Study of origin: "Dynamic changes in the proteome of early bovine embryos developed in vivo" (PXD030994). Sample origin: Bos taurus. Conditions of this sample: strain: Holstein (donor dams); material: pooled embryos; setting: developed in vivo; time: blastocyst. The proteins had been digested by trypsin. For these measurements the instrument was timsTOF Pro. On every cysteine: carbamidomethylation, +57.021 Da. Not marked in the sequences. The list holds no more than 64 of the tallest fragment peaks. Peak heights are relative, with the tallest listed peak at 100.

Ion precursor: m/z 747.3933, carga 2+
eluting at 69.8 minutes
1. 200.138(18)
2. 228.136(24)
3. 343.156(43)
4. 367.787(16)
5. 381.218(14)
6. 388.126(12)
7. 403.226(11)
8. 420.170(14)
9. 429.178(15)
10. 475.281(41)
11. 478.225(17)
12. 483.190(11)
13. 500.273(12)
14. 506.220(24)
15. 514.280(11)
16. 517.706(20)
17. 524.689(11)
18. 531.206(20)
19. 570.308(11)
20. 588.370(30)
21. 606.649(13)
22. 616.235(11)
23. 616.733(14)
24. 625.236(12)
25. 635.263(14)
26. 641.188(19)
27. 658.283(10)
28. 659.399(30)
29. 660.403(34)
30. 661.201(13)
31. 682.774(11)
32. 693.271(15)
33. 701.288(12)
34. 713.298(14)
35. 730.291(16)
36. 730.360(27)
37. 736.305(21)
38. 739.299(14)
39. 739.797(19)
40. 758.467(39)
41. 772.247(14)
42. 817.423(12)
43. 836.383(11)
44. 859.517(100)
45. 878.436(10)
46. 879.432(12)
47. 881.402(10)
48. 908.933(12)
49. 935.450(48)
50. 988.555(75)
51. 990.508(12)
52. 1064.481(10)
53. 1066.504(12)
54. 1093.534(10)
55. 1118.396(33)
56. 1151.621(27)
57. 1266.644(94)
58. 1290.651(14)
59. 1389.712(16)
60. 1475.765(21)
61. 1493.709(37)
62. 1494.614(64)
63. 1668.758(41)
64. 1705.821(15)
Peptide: NIDYETVAINLTK
Confidence: 0.99
Formula: C66H108N16O23
Matched intensity: 41%
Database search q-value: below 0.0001
Peak identities: 475.28 -> y4; 588.37 -> y5 +I; 659.40 -> y6 +A; 758.47 -> y7 +V; 859.52 -> y8 +T; 988.56 -> y9 +E; 1151.62 -> y10 +Y; 1266.64 -> y11 +D; 228.14 -> b2 +NI; 343.16 -> b3 +D; 506.22 -> b4 +Y; 635.26 -> b5 +E; 736.31 -> b6 +T; 200.14 -> a2; 478.23 -> a4